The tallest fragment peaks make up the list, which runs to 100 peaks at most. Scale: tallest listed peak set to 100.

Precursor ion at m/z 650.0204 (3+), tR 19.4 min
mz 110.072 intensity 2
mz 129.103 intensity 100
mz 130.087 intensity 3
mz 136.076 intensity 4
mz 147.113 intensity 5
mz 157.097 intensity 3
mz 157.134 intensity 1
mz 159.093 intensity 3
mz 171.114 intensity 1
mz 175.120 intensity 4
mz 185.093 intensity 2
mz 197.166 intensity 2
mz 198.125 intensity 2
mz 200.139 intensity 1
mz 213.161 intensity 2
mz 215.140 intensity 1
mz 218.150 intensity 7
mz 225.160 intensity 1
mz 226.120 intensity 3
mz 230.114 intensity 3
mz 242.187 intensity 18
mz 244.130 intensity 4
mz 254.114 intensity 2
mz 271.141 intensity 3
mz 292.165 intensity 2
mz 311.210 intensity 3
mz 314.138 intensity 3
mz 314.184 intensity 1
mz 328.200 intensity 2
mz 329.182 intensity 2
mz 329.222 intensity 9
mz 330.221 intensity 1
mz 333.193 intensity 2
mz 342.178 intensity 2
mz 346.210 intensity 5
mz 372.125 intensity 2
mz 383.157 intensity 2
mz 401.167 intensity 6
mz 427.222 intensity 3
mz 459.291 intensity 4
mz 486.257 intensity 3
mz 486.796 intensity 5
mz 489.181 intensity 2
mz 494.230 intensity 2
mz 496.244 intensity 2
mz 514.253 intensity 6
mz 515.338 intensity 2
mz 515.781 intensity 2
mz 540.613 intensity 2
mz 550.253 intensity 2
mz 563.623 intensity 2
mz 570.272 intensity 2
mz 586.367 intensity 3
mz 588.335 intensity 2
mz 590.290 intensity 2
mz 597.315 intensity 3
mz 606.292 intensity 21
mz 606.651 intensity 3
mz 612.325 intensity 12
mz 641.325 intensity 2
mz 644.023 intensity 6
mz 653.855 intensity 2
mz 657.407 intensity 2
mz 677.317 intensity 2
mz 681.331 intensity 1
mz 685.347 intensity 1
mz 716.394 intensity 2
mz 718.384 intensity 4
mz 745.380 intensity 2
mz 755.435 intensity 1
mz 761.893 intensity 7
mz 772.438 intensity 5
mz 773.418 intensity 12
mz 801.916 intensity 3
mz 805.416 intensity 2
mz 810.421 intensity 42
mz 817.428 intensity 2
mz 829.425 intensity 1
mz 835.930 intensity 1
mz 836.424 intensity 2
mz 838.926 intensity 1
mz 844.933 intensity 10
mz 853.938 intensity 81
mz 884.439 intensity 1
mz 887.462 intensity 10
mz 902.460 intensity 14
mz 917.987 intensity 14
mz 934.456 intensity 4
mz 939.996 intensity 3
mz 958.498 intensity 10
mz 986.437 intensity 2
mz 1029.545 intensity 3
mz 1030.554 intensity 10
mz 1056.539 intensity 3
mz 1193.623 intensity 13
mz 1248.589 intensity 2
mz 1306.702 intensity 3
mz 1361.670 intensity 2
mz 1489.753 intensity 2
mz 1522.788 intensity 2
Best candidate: IKSPSEIYKEGQEIQAK, probability 99%
Calculated monoisotopic mass: 1947.0313 Da
Precursor error: +4.1 ppm
Intensity explained: 73%
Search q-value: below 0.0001
Source protein: Small ribosomal subunit protein bS1 (rpsA, Q726F8)
Species: Nitratidesulfovibrio vulgaris
Stretches of unproven order: none
Interpreted peaks: y1-H2O 129.103; y1-NH3 130.087; Imm-Y 136.076; y1 147.113; internal-SP 185.093; y2-H2O 200.139; y2 218.150; b2-NH3 225.160; b2 242.187; internal-YK 292.165; b3-H2O 311.210; internal-PSE 314.138; y3-H2O 328.200; y3-NH3 329.182; b3 329.222; y3 346.210; internal-SPSE 401.167; internal-PSEI 427.222; y4 459.291; y9 2+ 515.781; y14 3+ 540.613; y5 588.335; y10 2+ 597.315; y16 3+ 612.325; prec-H2O 3+ 644.023; y11 2+ 653.855; y6 716.394; y12 2+ 718.384; b13 2+ 745.380; b7 755.435; y13 2+ 761.893; y7 773.418; b14 2+ 801.916; y14 2+ 810.421; y15-H2O 2+ 844.933; y15 2+ 853.938; y8-H2O 884.439; y8 902.460; y16 2+ 917.987; y9 1030.554; y10 1193.623; y11 1306.702; b13 1489.753; y13 1522.788
Another precursor seems to contribute: VGNAADDAAGLAVR, charge 2, m/z 650.34; its peaks: b2 157.097; y1 175.120; b3 271.141; b4 342.178; y6 586.367; y7 657.407; y8 772.438; y9 887.462; y10 958.498

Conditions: Organisms in this study: Nitratidesulfovibrio vulgaris str. Hildenborough and Methanococcus maripaludis S2. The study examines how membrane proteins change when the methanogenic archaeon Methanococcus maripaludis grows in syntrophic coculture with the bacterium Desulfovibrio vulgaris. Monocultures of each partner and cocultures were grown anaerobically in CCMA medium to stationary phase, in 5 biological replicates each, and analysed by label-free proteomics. The sample: material: whole cells; medium: CCMA medium, anaerobic, 37 °C; time: stationary phase. The proteins had been digested by trypsin. Spectra were recorded on Orbitrap Exploris 480 using HCD fragmentation.